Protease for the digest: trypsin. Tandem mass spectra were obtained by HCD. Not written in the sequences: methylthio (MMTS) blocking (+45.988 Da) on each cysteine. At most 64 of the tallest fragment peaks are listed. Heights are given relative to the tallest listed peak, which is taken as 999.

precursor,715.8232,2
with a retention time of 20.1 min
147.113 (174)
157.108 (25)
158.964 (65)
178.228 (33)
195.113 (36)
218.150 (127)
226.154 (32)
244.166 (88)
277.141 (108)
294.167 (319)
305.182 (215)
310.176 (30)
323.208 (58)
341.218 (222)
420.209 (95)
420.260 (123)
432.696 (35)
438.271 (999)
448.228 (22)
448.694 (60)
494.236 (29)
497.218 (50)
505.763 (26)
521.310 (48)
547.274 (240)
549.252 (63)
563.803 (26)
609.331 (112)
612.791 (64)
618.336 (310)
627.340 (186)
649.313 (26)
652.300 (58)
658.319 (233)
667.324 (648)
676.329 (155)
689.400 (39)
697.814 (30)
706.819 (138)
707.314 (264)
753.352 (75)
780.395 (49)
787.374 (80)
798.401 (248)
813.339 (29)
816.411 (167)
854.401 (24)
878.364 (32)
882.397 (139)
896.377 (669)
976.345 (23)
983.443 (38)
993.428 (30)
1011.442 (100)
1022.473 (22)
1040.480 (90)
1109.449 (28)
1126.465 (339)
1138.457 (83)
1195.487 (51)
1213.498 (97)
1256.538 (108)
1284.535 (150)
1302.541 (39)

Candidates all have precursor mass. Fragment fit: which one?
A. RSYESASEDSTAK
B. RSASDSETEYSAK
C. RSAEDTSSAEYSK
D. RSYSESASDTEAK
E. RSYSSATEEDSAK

E
Matched ions (b and y): 4 for A, 6 for B, 2 for C, 5 for D and 13 for E.

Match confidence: 0.99
Identified fragments: y(1) (147.113) | y(2) (218.150) | y(3) (305.182) | y(4) (420.209) | b(8)-H2O 2+ (432.696) | b(4) (494.236) | b(9)-H2O 2+ (497.218) | y(5) (549.252) | b(6) (652.300) | parent-H2O 2+ (706.819) | parent-NH3 2+ (707.314) | b(7) (753.352) | a(8) (854.401) | b(8) (882.397) | a(9) (983.443) | b(9)-H2O (993.428) | b(9) (1011.442) | b(10)-NH3 (1109.449) | b(10) (1126.465) | b(11)-H2O (1195.487) | b(11) (1213.498) | y(12)-H2O (1256.538) | b(12) (1284.535)